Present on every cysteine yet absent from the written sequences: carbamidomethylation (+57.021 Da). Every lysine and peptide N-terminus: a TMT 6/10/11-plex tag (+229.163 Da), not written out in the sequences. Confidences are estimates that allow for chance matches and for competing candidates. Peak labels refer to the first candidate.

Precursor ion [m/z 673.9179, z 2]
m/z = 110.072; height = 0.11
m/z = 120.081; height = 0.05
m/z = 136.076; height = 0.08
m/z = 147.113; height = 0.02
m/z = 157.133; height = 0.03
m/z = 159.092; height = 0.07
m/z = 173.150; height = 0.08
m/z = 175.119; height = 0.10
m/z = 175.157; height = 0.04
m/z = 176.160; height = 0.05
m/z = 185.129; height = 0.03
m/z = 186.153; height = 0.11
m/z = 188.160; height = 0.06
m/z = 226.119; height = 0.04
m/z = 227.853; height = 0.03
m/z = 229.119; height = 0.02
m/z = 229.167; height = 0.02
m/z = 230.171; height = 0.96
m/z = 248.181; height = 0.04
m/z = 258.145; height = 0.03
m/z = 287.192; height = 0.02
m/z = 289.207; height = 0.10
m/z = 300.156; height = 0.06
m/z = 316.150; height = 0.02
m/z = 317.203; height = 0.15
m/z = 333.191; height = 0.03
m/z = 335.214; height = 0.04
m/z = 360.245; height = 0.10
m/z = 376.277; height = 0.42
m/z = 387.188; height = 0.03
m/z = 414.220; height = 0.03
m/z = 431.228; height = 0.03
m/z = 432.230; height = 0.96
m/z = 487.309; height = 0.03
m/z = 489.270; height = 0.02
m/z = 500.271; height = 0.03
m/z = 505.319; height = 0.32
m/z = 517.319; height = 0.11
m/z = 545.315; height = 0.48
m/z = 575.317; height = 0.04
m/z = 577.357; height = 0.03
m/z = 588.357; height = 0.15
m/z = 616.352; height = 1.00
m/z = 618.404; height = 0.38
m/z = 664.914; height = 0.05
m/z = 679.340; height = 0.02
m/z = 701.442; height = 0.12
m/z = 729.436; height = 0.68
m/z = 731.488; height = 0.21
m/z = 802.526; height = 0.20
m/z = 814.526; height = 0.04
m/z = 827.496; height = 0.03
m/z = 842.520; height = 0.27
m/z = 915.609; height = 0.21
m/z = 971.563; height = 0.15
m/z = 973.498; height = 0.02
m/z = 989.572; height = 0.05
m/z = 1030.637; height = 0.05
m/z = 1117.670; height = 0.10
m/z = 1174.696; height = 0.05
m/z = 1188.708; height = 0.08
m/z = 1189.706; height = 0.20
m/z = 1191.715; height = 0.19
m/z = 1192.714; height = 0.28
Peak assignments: 376.277: y1; 505.319: y2; 618.404: y3; 731.488: y4; 802.526: y5; 915.609: y6; 1030.637: y7; 317.203: b1; 432.230: b2; 545.315: b3; 616.352: b4; 729.436: b5; 842.520: b6; 971.563: b7; 487.309: y2-H2O; 414.220: b2-H2O; 289.207: a1; 517.319: a3; 588.357: a4; 701.442: a5; 814.526: a6; 664.914: p-H2O(2+); 157.133: int(LA-CO); 185.129: int(LA); 229.119: int(DL); 300.156: int(DLA); 230.171: cleaved tag
Rank 1: SDLAIIEK
Confidence: almost certain, 99%
Chemical formula: C55[13C]8H109N11[15N]2O18 | Mass error: -0.8 ppm | Bonds covered: 7 of 7 | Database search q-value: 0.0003

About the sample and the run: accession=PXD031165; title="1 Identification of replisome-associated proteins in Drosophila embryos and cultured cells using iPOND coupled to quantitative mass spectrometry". Sample: Drosophila melanogaster. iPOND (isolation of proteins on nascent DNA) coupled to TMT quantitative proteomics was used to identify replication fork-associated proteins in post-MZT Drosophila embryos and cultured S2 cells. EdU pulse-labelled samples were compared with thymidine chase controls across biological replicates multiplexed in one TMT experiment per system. Sample conditions: extract: iPOND streptavidin pull-down of EdU-labelled nascent chromatin; multiplexed conditions: EdU pulse and thymidine chase replicates. The digesting enzyme was trypsin. MS2 fragmentation method: HCD.